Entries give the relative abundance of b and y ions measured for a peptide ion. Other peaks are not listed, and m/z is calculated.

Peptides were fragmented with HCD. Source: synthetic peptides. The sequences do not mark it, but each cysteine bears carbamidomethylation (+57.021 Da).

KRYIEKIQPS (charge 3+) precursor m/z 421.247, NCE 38
106.05 (7) (y(1)), 203.10 (100) (y(2)), 285.20 (7) (b(2)), 345.70 (7) (b(5) 2+), 409.75 (9) (b(6) 2+),
448.27 (9) (b(3)), 466.29 (9) (b(7) 2+), 530.32 (3) (b(8) 2+), 561.35 (8) (b(4)), 690.39 (46) (b(5)),
701.38 (2) (y(6)), 818.49 (17) (b(6))

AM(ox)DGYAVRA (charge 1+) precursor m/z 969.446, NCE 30
246.16 (2) (y(2)), 345.22 (2) (y(3)), 416.26 (2) (y(4)), 554.19 (2) (b(5)), 579.32 (1) (y(5)),
625.23 (1) (b(6)), 636.35 (100) (y(6)), 724.30 (2) (b(7)), 751.37 (7) (y(7)), 880.40 (3) (b(8)),
898.41 (9) (y(8))

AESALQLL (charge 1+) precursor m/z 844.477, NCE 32
132.10 (39) (y(1)), 201.09 (54) (b(2)), 245.19 (14) (y(2)), 288.12 (68) (b(3)), 359.16 (96) (b(4)),
373.24 (22) (y(3)), 472.24 (100) (b(5)), 486.33 (7) (y(4)), 600.30 (62) (b(6)), 713.38 (42) (b(7))

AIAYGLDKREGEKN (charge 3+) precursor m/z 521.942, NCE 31
133.06 (6) (y(1)), 185.13 (20) (b(2)), 256.17 (7) (b(3)), 261.16 (2) (y(2)), 430.73 (7) (y(7) 2+),
488.25 (1) (y(8) 2+), 544.79 (2) (y(9) 2+), 573.30 (20) (y(10) 2+), 654.83 (28) (y(11) 2+), 690.35 (100) (y(12) 2+),
716.38 (3) (b(13) 2+), 732.36 (1) (y(6)), 746.89 (3) (y(13) 2+), 860.46 (2) (y(7)), 975.49 (1) (y(8))

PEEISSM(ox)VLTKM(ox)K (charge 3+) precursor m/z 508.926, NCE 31
147.11 (18) (y(1)), 227.10 (88) (b(2)), 262.15 (6) (y(4) 2+), 294.15 (41) (y(2)), 318.69 (24) (y(5) 2+),
356.15 (63) (b(3)), 368.23 (12) (y(6) 2+), 422.24 (26) (y(3)), 441.74 (13) (y(7) 2+), 469.23 (34) (b(4)),
485.26 (15) (y(8) 2+), 523.29 (100) (y(4)), 528.78 (50) (y(9) 2+), 556.26 (21) (b(5)), 585.32 (35) (y(10) 2+),
636.37 (83) (y(5)), 643.29 (17) (b(6)), 649.84 (68) (y(11) 2+), 714.36 (58) (y(12) 2+), 735.44 (33) (y(6)),
790.33 (31) (b(7)), 882.48 (4) (y(7)), 889.40 (15) (b(8)), 969.51 (5) (y(8)), 1056.54 (11) (y(9)),
1169.63 (1) (y(10))

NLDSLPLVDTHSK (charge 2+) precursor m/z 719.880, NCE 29
147.11 (5) (y(1)), 228.13 (29) (b(2)), 234.14 (3) (y(2)), 343.16 (10) (b(3)), 371.20 (4) (y(3)),
430.19 (17) (b(4)), 448.75 (6) (y(8) 2+), 472.25 (6) (y(4)), 543.28 (6) (b(5)), 587.28 (9) (y(5)),
606.32 (3) (y(11) 2+), 662.86 (2) (y(12) 2+), 686.35 (4) (y(6)), 799.43 (3) (y(7)), 896.48 (100) (y(8)),
1009.57 (7) (y(9)), 1096.60 (13) (y(10)), 1211.63 (21) (y(11))

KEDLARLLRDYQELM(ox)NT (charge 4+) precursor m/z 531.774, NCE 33
120.07 (36) (y(1)), 234.11 (14) (y(2)), 258.14 (1) (b(2)), 373.17 (5) (b(3)), 381.14 (1) (y(3)),
404.23 (2) (b(10) 3+), 458.59 (3) (b(11) 3+), 501.28 (16) (b(12) 3+), 523.27 (66) (y(12) 3+), 544.29 (100) (b(13) 3+),
581.98 (48) (b(14) 3+), 605.85 (8) (b(10) 2+), 631.00 (23) (b(15) 3+), 669.01 (4) (b(16) 3+), 713.39 (1) (b(6)),
751.41 (6) (b(12) 2+), 815.93 (57) (b(13) 2+), 872.47 (27) (b(14) 2+), 945.99 (5) (b(15) 2+)

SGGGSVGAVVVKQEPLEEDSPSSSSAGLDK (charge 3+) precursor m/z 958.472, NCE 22
259.10 (5) (b(4)), 262.14 (10) (y(2)), 346.14 (10) (b(5)), 432.25 (10) (y(4)), 445.20 (30) (b(6)),
474.74 (10) (y(10) 2+), 573.26 (15) (b(8)), 590.31 (5) (y(6)), 628.34 (15) (b(14) 2+), 672.33 (25) (b(9)),
677.35 (10) (y(7)), 733.40 (15) (b(16) 2+), 764.38 (5) (y(8)), 771.40 (20) (b(10)), 797.93 (30) (b(17) 2+),
809.88 (65) (y(16) 2+), 851.41 (5) (y(9)), 862.45 (25) (b(18) 2+), 870.47 (15) (b(11)), 874.40 (5) (y(17) 2+),
919.96 (30) (b(19) 2+), 948.46 (80) (y(10)), 963.48 (50) (b(20) 2+), 1002.47 (35) (y(19) 2+), 1035.50 (30) (y(11)),
1052.01 (35) (y(20) 2+), 1101.54 (50) (y(21) 2+), 1150.52 (25) (y(12)), 1151.08 (35) (y(22) 2+), 1186.59 (20) (y(23) 2+),
1215.11 (100) (y(24) 2+), 1255.66 (35) (b(14)), 1264.64 (20) (y(25) 2+), 1279.56 (25) (y(13)), 1408.61 (10) (y(14)),
1618.74 (10) (y(16))

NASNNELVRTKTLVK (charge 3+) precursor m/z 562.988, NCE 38
147.11 (100) (y(1)), 186.09 (66) (b(2)), 246.18 (72) (y(2)), 273.12 (5) (b(3)), 359.27 (18) (y(3)),
423.28 (6) (y(7) 2+), 460.31 (20) (y(4)), 472.82 (9) (y(8) 2+), 529.36 (20) (y(9) 2+), 588.41 (3) (y(5)),
593.88 (13) (y(10) 2+), 650.90 (26) (y(11) 2+), 689.46 (5) (y(6)), 707.92 (29) (y(12) 2+), 751.44 (61) (y(13) 2+),
786.96 (11) (y(14) 2+), 845.56 (9) (y(7)), 944.63 (9) (y(8)), 1057.71 (8) (y(9)), 1186.75 (5) (y(10)),
1300.79 (5) (y(11))